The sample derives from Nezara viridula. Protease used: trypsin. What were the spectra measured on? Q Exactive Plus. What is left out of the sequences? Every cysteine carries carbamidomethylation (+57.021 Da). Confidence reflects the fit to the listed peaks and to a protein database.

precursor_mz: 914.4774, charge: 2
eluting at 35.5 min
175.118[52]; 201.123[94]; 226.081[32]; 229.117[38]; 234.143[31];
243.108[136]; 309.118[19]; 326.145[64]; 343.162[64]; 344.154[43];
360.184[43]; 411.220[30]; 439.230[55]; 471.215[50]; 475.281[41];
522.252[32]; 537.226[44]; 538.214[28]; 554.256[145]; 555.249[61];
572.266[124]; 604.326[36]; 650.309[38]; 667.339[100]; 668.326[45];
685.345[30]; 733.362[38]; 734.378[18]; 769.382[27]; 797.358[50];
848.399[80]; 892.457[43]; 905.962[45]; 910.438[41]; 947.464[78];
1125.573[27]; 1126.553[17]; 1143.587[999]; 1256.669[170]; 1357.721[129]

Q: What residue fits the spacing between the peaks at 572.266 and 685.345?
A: The gap amounts to 113.079; the matching residue is leucine or isoleucine (L/I) at residue mass 113.084.

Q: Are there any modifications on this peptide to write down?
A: Negative.

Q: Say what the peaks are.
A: 201.123 = a2, 229.117 = b2, 234.143 = y2, 243.108 = internal NQ, 326.145 = internal NQT-H2O, 343.162 = b3, 344.154 = internal NQT, 411.220 = internal PVVD, 471.215 = b4, 475.281 = y4, 554.256 = b5-H2O, 555.249 = b5-NH3, 572.266 = b5, 604.326 = y5, 667.339 = b6-H2O, 668.326 = b6-NH3, 685.345 = b6, 733.362 = y6, 734.378 = y13-H2O++, 848.399 = y7, 905.962 = precursor-NH3++, 947.464 = y8, 1125.573 = y10-H2O, 1126.553 = y10-NH3, 1143.587 = y10, 1256.669 = y11, 1357.721 = y12

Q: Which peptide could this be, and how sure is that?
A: DINQTLPVVDEEQLSK (probable, 90%)

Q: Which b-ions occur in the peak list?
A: b2, b3, b4, b5 and b6.